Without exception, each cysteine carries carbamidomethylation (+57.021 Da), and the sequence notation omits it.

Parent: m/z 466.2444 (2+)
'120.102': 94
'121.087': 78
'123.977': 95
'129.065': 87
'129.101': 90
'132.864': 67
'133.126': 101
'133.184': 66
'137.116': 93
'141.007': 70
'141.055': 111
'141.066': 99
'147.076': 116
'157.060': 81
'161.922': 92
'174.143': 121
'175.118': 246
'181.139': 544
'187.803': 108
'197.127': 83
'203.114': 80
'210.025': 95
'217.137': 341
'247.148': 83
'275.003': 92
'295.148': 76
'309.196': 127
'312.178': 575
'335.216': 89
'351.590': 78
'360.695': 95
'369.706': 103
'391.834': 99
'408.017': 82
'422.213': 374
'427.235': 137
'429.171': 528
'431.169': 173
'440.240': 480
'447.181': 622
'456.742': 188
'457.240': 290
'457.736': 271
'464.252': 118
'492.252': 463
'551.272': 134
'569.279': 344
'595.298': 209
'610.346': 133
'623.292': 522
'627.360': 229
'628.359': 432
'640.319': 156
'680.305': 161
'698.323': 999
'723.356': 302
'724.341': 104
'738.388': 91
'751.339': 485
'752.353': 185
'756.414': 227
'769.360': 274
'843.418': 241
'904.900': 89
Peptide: AR[Label:13C(6)]EEMQR[Label:13C(6)], almost certain, 99%
Monoisotopic mass: 930.4744 Da | Bonds covered: 5 of 6 | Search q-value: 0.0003 | Protein match: Pre-mRNA-splicing factor CWC25 homolog (CWC25, Q9NXE8) | Residues: 49-55 | Measured neutral mass: 930.474 Da
Fragment annotation:
m/z 698.323: y(5)
m/z 181.139: y(1)
m/z 623.292: b(5)
m/z 751.339: b(6)
m/z 440.240: y(3)
m/z 492.252: b(4)
m/z 422.213: y(6)-NH3++
m/z 569.279: y(4)
m/z 217.137: b(2)-NH3
m/z 723.356: a(6)
m/z 457.240: p-H2O++
m/z 457.736: p-NH3++
m/z 843.418: y(6)-NH3
m/z 595.298: a(5)
m/z 680.305: y(5)-H2O
m/z 551.272: y(4)-H2O
m/z 309.196: y(2)
m/z 464.252: a(4)
m/z 335.216: a(3)

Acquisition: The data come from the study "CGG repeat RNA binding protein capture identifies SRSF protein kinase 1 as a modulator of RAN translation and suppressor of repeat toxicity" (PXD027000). Source organism: Homo sapiens. Sample conditions: strain: HEK293T; material: cells; extract: FLAG pull-down of PP7-tagged RNA. The peptides come from proteins digested with trypsin. Acquired on Orbitrap Fusion with HCD.